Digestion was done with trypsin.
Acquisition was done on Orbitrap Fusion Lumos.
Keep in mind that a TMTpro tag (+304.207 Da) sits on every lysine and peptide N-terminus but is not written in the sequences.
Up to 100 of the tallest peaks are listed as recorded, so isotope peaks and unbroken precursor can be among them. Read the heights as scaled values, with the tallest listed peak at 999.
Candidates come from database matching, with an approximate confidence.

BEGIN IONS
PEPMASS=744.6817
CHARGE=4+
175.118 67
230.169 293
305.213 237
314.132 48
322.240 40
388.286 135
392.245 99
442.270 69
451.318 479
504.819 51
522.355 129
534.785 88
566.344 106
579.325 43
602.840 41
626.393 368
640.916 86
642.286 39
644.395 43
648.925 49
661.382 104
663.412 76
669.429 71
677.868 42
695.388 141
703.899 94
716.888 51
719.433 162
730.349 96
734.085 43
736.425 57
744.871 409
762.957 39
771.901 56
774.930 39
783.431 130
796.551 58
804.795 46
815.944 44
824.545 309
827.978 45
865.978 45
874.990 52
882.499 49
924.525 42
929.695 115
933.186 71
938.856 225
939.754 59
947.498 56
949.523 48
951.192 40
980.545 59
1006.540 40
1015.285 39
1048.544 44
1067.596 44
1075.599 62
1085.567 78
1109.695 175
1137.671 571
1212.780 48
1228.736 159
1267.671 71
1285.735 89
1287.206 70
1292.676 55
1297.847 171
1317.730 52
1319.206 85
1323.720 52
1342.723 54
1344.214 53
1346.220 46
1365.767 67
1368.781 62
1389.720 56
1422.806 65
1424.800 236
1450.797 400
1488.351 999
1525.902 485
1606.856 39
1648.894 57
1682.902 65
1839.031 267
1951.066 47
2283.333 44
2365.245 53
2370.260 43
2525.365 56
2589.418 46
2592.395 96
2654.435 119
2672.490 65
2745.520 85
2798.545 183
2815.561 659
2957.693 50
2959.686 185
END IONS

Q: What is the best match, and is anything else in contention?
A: SKPSEPSEPTVTKEDK (prob. 99%)

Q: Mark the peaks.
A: 451.318 y1; 566.344 y2; 695.388 y3; 1228.736 y5; 1525.902 y8; 827.978 y9^2+; 1839.031 y11; 392.245 b1; 824.545 b2; 504.819 b4^2+; 1137.671 b5; 661.382 b7^2+; 1450.797 b8; 1648.894 b10; 2525.365 b15; 815.944 b10-H2O^2+; 865.978 b11-NH3^2+; 796.551 a2; 1422.806 a8; 1488.351 precursor^2+; 314.132 internal PSE; 305.213 whole tag

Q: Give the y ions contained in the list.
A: y1, y2, y3, y5, y8, y9 and y11.

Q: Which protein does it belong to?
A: Titin (Ttn, A2ASS6), residues 32992 to 33007.

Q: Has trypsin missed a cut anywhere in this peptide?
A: 1 (after K13).